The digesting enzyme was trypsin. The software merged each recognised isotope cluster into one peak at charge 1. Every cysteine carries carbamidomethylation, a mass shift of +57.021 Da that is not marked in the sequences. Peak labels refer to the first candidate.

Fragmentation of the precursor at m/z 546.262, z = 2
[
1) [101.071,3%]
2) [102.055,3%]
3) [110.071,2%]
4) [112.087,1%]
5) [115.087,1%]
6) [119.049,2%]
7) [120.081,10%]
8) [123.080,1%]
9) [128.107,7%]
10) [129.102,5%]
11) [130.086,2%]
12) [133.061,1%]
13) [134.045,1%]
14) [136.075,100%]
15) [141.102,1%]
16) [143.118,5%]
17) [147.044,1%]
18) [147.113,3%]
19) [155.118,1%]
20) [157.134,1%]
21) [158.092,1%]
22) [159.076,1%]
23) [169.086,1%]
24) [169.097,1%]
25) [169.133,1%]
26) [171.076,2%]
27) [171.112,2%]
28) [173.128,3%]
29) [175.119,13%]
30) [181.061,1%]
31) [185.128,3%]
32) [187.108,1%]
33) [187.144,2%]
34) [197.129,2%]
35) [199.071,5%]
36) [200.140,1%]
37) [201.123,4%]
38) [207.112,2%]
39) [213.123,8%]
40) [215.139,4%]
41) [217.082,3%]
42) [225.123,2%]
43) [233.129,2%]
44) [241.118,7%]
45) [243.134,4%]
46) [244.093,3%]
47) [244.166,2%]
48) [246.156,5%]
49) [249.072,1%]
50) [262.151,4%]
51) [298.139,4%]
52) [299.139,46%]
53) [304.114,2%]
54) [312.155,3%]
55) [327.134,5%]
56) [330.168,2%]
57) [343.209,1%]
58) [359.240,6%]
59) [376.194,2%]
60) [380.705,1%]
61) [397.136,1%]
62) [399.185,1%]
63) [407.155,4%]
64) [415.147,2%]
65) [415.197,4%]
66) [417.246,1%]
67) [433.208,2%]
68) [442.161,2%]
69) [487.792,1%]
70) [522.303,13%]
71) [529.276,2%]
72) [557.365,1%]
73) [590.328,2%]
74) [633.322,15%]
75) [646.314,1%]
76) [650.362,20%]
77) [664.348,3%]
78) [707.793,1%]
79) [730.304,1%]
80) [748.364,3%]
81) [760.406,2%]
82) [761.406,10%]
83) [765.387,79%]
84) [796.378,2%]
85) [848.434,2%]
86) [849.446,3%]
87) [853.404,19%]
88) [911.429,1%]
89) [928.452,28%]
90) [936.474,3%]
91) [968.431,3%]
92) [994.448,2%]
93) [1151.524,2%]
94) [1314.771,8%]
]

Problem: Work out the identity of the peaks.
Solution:
- 175.119: y1
- 246.156: y2
- 359.240: y3
- 522.303: y4
- 650.362: y5
- 765.387: y6
- 928.452: y7
- 327.134: b2
- 442.161: b3
- 158.092: y1-NH3
- 748.364: y6-NH3
- 911.429: y7-NH3
- 299.139: a2
- 157.134: internal IA-CO
- 185.128: internal IA
- 244.093: internal DQ
- 407.155: internal YDQ
- 101.071: Q immonium
- 112.087: R-NH3 immonium
- 136.075: Y immonium

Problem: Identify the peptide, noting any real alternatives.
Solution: YYDQYIAR
Estimated confidence: 99%